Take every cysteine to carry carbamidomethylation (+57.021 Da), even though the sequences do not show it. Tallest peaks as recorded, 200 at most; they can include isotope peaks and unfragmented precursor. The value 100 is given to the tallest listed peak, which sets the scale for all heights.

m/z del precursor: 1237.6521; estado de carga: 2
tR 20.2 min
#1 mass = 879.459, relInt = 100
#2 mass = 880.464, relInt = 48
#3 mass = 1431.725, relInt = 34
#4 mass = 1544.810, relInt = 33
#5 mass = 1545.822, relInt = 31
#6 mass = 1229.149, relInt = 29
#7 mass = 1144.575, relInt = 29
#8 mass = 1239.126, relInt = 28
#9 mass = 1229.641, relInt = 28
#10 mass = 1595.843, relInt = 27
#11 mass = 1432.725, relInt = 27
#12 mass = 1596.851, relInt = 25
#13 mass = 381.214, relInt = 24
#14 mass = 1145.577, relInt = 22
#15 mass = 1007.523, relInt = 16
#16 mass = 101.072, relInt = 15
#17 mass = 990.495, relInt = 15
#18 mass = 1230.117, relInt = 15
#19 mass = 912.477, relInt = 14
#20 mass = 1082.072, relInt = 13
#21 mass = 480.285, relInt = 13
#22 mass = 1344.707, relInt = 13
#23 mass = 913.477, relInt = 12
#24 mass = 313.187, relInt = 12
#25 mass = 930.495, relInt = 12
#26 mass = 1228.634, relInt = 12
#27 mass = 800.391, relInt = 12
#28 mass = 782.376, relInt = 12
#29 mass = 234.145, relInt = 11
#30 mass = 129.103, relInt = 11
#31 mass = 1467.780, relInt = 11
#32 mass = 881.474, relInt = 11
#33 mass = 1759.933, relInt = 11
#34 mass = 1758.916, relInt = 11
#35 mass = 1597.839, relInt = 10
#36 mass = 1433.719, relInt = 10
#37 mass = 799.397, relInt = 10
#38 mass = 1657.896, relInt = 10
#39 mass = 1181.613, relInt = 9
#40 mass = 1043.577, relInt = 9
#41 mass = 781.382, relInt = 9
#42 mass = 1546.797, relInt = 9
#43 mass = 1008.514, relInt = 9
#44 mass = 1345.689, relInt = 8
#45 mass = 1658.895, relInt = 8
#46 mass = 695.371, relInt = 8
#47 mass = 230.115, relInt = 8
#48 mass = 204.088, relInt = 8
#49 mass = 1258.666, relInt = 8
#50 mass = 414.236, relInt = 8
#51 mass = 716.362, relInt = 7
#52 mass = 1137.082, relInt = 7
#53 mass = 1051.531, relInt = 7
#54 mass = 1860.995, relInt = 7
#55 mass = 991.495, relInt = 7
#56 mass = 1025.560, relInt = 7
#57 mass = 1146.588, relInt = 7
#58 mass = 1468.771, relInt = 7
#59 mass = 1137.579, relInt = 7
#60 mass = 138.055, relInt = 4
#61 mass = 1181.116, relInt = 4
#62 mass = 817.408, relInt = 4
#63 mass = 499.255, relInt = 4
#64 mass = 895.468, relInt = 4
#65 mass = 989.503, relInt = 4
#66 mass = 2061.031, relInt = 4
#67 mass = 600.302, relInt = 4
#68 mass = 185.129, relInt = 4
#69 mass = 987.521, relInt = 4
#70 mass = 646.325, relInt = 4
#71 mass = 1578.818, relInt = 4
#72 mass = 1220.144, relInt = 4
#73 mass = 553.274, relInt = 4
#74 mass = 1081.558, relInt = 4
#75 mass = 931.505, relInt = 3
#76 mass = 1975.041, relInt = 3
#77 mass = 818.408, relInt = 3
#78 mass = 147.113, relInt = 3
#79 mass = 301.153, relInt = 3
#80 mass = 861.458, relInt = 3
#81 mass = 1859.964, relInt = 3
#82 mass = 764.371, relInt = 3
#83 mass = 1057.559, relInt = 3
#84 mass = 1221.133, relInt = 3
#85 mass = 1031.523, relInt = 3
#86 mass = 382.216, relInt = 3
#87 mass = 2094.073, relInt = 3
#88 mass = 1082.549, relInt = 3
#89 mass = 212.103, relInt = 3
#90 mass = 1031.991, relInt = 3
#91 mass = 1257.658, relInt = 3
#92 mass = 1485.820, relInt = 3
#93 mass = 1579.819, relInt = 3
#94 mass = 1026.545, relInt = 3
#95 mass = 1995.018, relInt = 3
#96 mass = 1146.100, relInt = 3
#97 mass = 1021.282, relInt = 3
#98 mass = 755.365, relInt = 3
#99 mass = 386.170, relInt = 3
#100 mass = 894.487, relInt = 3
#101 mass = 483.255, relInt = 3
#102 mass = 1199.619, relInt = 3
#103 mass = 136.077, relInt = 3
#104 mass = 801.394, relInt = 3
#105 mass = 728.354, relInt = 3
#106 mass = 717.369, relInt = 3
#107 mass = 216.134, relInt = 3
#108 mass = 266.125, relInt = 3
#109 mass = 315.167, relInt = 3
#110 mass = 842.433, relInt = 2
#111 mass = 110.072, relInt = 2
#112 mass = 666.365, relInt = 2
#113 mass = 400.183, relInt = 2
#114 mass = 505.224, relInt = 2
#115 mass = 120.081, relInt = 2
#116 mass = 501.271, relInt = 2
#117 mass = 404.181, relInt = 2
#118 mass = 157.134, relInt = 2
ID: IAQTSNTTIISSLHQPSSQVFSK [0.99]
Modifications: none; Calculated monoisotopic mass: 2473.2813 Da; Share of listed intensity explained: 78%; Bond coverage: 19 of 22; Species: Plasmodium falciparum; Stretches of unproven order: N6-T7, P16-S17, S18-Q19
Labelled peaks: {"147.113": "y1", "234.145": "y2", "381.214": "y3", "480.285": "y4", "695.371": "y6", "879.459": "y8", "1007.523": "y9", "1144.575": "y10", "1257.658": "y11", "1344.707": "y12", "1431.725": "y13", "1544.810": "y14", "1657.896": "y15", "987.521": "y18 2+", "1081.558": "y20 2+", "1181.116": "y22 2+", "185.129": "b2", "313.187": "b3", "414.236": "b4", "501.271": "b5", "716.362": "b7", "817.408": "b8", "930.495": "b9", "1043.577": "b10", "1467.780": "b14", "1595.843": "b15", "1995.018": "b19", "2094.073": "b20", "129.103": "y1-H2O", "216.134": "y2-H2O", "861.458": "y8-H2O", "989.503": "y9-H2O", "990.495": "y9-NH3", "1137.082": "y21-NH3 2+", "483.255": "b5-H2O", "799.397": "b8-H2O", "800.391": "b8-NH3", "912.477": "b9-H2O", "1025.560": "b10-H2O", "1026.545": "b10-NH3", "1199.619": "b12-H2O", "1578.818": "b15-NH3", "157.134": "a2", "1228.634": "prec-H2O 2+", "1229.149": "prec-NH3 2+", "212.103": "int(QT-H2O)", "230.115": "int(QT)", "266.125": "int(HQ)", "301.153": "int(AQT)", "315.167": "int(SQV)", "400.183": "int(QPSS)", "404.181": "int(TSNT)", "499.255": "int(PSSQV)", "646.325": "int(PSSQVF)", "101.072": "immonium Q", "110.072": "immonium H", "120.081": "immonium F", "382.216": "y3 isotope", "717.369": "b7 isotope", "801.394": "b8-NH3 isotope", "818.408": "b8 isotope", "880.464": "y8 isotope", "881.474": "y8 2nd isotope", "913.477": "b9-H2O isotope", "931.505": "b9 isotope", "991.495": "y9-NH3 isotope", "1137.579": "y21-NH3 2+ isotope", "1145.577": "y10 isotope", "1146.588": "y10 2nd isotope", "1181.613": "y22 2+ isotope", "1229.641": "prec-NH3 2+ isotope", "1432.725": "y13 isotope", "1433.719": "y13 2nd isotope", "1468.771": "b14 isotope", "1545.822": "y14 isotope", "1579.819": "b15-NH3 isotope", "1596.851": "b15 isotope", "1658.895": "y15 isotope"}

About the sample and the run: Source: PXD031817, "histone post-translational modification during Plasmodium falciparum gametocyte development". Species: Plasmodium falciparum 3D7. Experimental condition: strain: 3D7; material: gametocytes; extract: acid-extracted histones, in-gel digest. Protease: trypsin. The mass spectrometer used for acquisition was Q Exactive Plus.